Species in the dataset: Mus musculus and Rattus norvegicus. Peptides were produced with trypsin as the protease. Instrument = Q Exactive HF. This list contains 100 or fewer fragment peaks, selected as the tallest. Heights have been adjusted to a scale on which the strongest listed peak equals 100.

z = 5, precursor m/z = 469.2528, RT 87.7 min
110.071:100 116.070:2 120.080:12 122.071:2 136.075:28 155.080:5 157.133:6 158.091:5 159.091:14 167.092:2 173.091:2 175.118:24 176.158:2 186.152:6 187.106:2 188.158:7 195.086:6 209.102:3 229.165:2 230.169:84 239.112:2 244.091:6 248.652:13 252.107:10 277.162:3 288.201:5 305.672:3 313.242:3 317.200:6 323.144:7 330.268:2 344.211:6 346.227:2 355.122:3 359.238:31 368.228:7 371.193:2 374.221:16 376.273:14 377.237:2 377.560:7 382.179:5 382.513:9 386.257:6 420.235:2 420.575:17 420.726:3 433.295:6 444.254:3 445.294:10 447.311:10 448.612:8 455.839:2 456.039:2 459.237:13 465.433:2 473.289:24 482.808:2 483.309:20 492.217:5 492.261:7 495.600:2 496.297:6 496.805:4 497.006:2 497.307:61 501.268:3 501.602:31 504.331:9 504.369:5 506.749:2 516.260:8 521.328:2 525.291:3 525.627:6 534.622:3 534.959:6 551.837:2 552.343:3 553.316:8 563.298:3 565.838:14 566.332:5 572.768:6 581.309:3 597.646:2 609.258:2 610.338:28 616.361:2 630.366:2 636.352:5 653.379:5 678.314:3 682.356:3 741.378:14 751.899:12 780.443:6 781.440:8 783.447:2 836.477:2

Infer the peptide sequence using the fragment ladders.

The 5+ precursor ion, m/z 469.2528, has neutral mass 2341.228 Da.

Stepping through the y ions from the C-terminus, beginning from water plus a proton (19.018):
y1 175.118: +156.100 = R
y2 288.201: +113.083 = L/I
y3 359.238: +71.037 = A
y4 496.297: +137.059 = H
y5 553.316: +57.019 = G
y6 610.338: +57.022 = G
y7 741.378: +131.040 = M
End of the y ladder to MH+: 1600.86 = a gap of unknown composition

b ladder (N-terminus first), start = proton (1.007):
b1 317.200: +316.193 = S with the terminal +229.16
b2 374.221: +57.021 = G
b3 473.289: +99.068 = V
b4 636.352: +163.063 = Y

Between the cleavages of b 636.352 and y 741.378, by the precursor mass: 965.51 = a gap of unknown composition

Together the steps give [TMT6plex]-SGVY<965.51>MGGHALR, with each open stretch written as its mass. Any L could be I.

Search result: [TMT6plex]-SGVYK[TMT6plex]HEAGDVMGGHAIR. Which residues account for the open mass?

- K[TMT6plex]HEAGDV: calculated 965.513, observed 965.51
Calculated mass 2341.237 Da; observed 2341.228 Da.

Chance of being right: 0.99
Assigned peaks: 110.071 H immonium, 136.075 Y immonium, 158.091 y1-NH3, 167.092 internal-GH-CO, 175.118 y1, 195.086 internal-GH, 209.102 internal-HA, 230.169 cleaved tag, 244.091 internal-AGD, 248.652 y4^2, 252.107 internal-GGH, 277.162 y5^2, 288.201 y2, 305.672 y6^2, 317.200 b1, 323.144 internal-GGHA, 346.227 a2, 359.238 y3, 371.193 y7^2, 374.221 b2, 377.560 b6^3, 420.575 b7^3, 420.726 y8^2, 444.254 b8^3, 445.294 a3, 473.289 b3, 496.297 y4, 497.307 b5^2, 501.602 b10^3, 506.749 y10^2, 521.328 internal-YK[TMT6plex], 534.622 b11^3, 553.316 y5, 565.838 b6^2, 610.338 y6, 636.352 b4, 741.378 y7, 751.899 b10^2